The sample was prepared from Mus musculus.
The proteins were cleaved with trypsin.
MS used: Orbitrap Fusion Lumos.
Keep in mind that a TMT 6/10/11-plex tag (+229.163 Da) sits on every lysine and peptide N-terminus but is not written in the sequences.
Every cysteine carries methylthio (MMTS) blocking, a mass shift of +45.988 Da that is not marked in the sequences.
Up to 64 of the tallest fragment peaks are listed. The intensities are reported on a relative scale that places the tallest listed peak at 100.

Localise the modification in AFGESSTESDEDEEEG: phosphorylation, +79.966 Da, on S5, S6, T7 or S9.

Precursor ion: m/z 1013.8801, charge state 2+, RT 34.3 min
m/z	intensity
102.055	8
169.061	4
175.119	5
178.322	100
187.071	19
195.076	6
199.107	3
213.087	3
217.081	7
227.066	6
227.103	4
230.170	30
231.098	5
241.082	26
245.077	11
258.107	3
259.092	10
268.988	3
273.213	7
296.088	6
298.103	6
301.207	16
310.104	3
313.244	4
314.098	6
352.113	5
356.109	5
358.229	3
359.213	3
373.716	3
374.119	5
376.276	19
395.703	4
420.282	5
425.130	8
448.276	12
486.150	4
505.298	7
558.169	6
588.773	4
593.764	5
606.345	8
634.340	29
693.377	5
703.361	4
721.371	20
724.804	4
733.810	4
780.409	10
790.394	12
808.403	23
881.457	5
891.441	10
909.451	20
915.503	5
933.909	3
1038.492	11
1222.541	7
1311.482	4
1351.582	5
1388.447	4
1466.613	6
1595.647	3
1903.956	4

Site assignment: S9 (AFGESSTES[Phospho]DEDEEEG). Ion(s) b7 at 909.451 and b8 at 1038.492: match for S9, no match for T7. What is seen for b6 at 808.403, b7 at 909.451 and b8 at 1038.492 fits S9 and does not fit S6. Fits S9, not S5: b5 at 721.371, b6 at 808.403 and b7 at 909.451.

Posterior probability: 0.99
Peaks accounted for: {"E immonium": 102.055, "y2-H2O": 187.071, "cleaved tag": 230.170, "a1": 273.213, "b1": 301.207, "internal EDE-H2O": 356.109, "internal EDE": 374.119, "a2": 420.282, "b2": 448.276, "b3": 505.298, "a4": 606.345, "b4": 634.340, "a5": 693.377, "b5-H2O": 703.361, "b5": 721.371, "a6": 780.409, "b6-H2O": 790.394, "b6": 808.403, "a7": 881.457, "b7-H2O": 891.441, "b7": 909.451, "b8": 1038.492, "b10-H3PO4": 1222.541, "b11-H3PO4": 1351.582, "b12-H3PO4": 1466.613, "b13-H3PO4": 1595.647}